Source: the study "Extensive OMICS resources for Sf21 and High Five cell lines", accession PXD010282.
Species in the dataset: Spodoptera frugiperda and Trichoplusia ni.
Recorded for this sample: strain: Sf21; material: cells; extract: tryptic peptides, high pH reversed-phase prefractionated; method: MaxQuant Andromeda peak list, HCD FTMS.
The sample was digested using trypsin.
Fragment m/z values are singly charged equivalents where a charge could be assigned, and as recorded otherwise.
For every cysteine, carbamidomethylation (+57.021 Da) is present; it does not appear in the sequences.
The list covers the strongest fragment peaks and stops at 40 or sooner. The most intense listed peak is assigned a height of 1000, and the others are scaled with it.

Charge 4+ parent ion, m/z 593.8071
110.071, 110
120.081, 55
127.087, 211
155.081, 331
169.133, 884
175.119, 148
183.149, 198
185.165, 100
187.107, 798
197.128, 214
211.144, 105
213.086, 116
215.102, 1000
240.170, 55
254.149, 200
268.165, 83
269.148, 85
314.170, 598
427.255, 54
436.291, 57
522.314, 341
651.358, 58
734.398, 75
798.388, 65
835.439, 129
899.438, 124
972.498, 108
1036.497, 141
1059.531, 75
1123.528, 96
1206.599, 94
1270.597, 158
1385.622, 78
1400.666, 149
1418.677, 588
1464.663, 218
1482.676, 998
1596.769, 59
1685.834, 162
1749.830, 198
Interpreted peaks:
215.102,b2
1482.676,y12
169.133,int(PV-CO)
187.107,a2
314.170,b3
1418.677,y12-CH4SO
522.314,y4
155.081,int(GP)
1464.663,y12-H2O
197.128,int(PV)
127.087,int(GP-CO)
254.149,int(PVG)
183.149,int(LP-CO)
1749.830,y15
1685.834,y15-CH4SO
1270.597,y10
175.119,y1
1036.497,y8
835.439,y7-CH4SO
899.438,y7
213.086,int(PD)
110.071,H immonium
972.498,y8-CH4SO
211.144,int(LP)
1123.528,y9
1206.599,y10-CH4SO
268.165,int(GPL)
1385.622,y11
734.398,y6-CH4SO
1059.531,y9-CH4SO
798.388,y6
651.358,y5
120.081,F immonium
427.255,b4
Sequence: DVVLPVGPLPDFSHTM(+15.99)EPHLR (confident)
Molecular formula: C107H166N28O31S; Calculated mass: 2371.1995 Da; Intensity explained: 95%; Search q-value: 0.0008; Protein match: Ribosome assembly factor mrt4 (LOC118277504, A0A2H1W034); Position in protein: 134-154